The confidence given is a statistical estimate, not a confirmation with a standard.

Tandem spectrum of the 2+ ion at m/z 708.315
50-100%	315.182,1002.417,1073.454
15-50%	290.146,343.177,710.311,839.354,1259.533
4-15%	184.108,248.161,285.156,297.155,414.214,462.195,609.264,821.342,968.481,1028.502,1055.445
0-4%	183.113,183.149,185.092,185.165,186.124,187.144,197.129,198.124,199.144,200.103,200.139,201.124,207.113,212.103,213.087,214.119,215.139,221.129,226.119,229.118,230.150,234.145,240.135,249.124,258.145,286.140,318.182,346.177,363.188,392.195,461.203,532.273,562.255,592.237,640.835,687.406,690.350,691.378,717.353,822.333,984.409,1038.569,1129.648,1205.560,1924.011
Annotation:
221.129	int TF-CO
249.124	int TF
290.146	y2
315.182	a2
343.177	b2
414.214	b3
462.195	y4
592.237	y5-NH3
609.264	y5
710.311	y6
821.342	y7-H2O
822.333	y7-NH3
839.354	y7
984.409	y8-H2O
1002.417	y8
1055.445	y9-H2O
1073.454	y9
1259.533	y10
Putative peptide: K(+27.99)WAYETFGDDR (90%)
Chemical formula: C64H86N16O21 | Explained intensity: 70% | Backbone bonds with an ion: 8 of 10 | Residues the ladder does not order: G8-D9, D10-R11

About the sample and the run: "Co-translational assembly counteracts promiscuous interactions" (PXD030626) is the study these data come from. Sample species: Saccharomyces cerevisiae. Sample conditions: material: affinity pull-down eluate. The proteins were cleaved with trypsin. Acquisition instrument: Orbitrap Fusion Lumos. These are deconvoluted peaks, so an ion of higher charge, the precursor included, can appear at its 1+ m/z.